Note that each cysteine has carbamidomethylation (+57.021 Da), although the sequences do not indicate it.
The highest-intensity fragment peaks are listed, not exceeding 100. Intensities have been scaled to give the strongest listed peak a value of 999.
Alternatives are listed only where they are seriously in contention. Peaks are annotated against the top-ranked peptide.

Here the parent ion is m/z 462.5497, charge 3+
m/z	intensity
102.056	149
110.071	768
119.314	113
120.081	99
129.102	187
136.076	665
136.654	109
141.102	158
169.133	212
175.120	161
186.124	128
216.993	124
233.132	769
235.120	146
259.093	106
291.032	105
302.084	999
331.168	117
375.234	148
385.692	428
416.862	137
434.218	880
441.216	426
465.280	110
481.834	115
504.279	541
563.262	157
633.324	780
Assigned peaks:
ion	m/z
y1	175.120
y3	375.234
y4	504.279
y5	633.324
y6^2	385.692
y7^2	434.218
y9^2	563.262
a2	233.132
p-CH4SO^3	441.216
int. PH	235.120
int. EE	259.093
imm(E)	102.056
imm(H)	110.071
Best match: M(ox)IEEPHEELSR [confident]
Formula: C57H92N16O22S
Monoisotopic mass: 1384.6293 Da
Share of listed intensity explained: 62%
Cleavages seen: 7 of 10
Order not shown by the fragments: M1-I2, L9-S10

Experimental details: Sample origin: Arabidopsis thaliana. Experimental condition: strain: Columbia-0; genotype: wild type. Cleavage enzyme: trypsin. Instrument and fragmentation method: Q Exactive HF, HCD.